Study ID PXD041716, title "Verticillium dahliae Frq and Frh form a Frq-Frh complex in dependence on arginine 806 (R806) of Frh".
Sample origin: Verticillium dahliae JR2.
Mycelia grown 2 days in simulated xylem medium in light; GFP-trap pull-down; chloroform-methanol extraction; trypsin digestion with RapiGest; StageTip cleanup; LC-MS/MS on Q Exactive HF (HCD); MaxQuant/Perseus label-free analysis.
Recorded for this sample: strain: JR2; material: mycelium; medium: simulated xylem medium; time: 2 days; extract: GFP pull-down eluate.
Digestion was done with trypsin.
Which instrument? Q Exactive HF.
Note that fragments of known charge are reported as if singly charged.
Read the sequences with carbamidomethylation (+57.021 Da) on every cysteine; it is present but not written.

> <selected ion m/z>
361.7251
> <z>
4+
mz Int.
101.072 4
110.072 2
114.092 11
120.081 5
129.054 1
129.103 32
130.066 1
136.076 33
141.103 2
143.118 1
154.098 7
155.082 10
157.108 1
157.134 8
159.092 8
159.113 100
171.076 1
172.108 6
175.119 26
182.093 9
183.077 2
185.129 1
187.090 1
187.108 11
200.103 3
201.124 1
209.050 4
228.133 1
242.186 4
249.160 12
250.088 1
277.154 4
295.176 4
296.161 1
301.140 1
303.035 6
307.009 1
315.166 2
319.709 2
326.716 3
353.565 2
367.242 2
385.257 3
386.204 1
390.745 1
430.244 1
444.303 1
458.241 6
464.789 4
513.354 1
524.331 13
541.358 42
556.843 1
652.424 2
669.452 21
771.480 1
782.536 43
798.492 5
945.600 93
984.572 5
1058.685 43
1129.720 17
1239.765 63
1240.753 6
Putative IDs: {"SVQALYLKPLRR": 0.99}
Mods: none
Formula: C66H114N20O16
Calculated mass: 1442.8722 Da
Share of listed intensity explained: 71%
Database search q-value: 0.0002
Order not shown by the fragments: S1-V2, L10-R11
Annotation: y1 = 175.119, y3 = 444.303, y4 = 541.358, y5 = 669.452, y6 = 782.536, y7 = 945.600, y8 = 1058.685, y8³⁺ = 353.565, y9 = 1129.720, b2 = 187.108, b3 = 315.166, b4 = 386.204, y1-H2O = 157.108, y4-NH3 = 524.331, y5-NH3 = 652.424, y5-NH3²⁺ = 326.716, y7-NH3²⁺ = 464.789, y10-NH3 = 1240.753, a2 = 159.113, internal AL-CO = 157.134, internal QA-CO = 172.108, internal AL = 185.129, internal QA = 200.103, internal VQ = 228.133, internal LK = 242.186, internal LY-CO = 249.160, internal LY = 277.154, internal PLR = 367.242, Q immonium = 101.072, Y immonium = 136.076